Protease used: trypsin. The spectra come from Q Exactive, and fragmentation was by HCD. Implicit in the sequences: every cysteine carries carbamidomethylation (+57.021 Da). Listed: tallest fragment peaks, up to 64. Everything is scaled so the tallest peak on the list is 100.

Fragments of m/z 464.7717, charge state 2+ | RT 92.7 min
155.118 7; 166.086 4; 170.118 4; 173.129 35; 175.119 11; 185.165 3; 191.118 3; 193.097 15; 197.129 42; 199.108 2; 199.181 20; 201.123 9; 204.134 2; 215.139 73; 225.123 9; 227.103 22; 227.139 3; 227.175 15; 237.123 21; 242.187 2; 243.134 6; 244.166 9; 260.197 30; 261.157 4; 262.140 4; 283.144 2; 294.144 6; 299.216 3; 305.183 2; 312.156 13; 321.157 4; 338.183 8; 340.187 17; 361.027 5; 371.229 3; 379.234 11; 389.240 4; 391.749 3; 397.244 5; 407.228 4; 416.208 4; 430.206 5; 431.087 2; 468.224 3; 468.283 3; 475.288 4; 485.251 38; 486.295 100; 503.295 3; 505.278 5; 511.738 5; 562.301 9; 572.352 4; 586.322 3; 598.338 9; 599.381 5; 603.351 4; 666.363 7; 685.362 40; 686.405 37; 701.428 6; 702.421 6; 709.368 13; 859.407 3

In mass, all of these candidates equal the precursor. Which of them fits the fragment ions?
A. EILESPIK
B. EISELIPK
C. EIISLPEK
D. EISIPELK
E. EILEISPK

The answer is D, EISIPELK.

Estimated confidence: high, 99%
Assigned peaks:
mz,ion
260.197,y2
389.240,y3
486.295,y4
599.381,y5
686.405,y6
243.134,b2
242.187,y2-H2O
371.229,y3-H2O
468.283,y4-H2O
225.123,b2-H2O
312.156,b3-H2O
215.139,a2
340.187,int. IPE